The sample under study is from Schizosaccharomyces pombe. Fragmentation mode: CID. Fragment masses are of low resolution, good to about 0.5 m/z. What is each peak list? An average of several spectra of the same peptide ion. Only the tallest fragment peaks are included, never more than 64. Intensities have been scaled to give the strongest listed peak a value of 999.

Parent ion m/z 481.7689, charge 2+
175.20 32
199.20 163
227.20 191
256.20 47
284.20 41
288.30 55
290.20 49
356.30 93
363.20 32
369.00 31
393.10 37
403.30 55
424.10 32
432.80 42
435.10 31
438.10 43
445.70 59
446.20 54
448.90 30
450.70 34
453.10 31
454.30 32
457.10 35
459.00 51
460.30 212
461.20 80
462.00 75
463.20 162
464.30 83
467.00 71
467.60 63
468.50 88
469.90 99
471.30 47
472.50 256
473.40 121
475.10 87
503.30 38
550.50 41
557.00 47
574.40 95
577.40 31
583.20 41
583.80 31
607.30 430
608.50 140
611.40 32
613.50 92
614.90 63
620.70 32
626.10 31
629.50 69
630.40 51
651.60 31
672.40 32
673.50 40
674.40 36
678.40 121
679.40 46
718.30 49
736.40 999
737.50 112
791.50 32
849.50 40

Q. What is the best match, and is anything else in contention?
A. LLEFGLDR
How sure: 0.99

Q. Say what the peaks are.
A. 175.20 (y1+) | 290.20 (y2+) | 403.30 (y3+) | 460.30 (y4+) | 607.30 (y5+) | 736.40 (y6+) | 849.50 (y7+) | 227.20 (b2+) | 356.30 (b3+) | 503.30 (b4+) | 673.50 (b6+) | 718.30 (y6-H2O+) | 199.20 (a2+) | 461.20 (y4+ isotope) | 737.50 (y6+ isotope)

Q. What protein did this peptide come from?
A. Uncharacterized transcriptional regulatory protein C757.04 (SPCC757.04, O74915), residues 226 to 233.

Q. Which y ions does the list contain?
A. y1, y2, y3, y4, y5, y6 and y7.

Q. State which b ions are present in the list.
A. b2, b3, b4 and b6.

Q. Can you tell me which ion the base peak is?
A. The ion y6+ accounts for m/z 736.40: the last 6 residues (EFGLDR), charge 1+.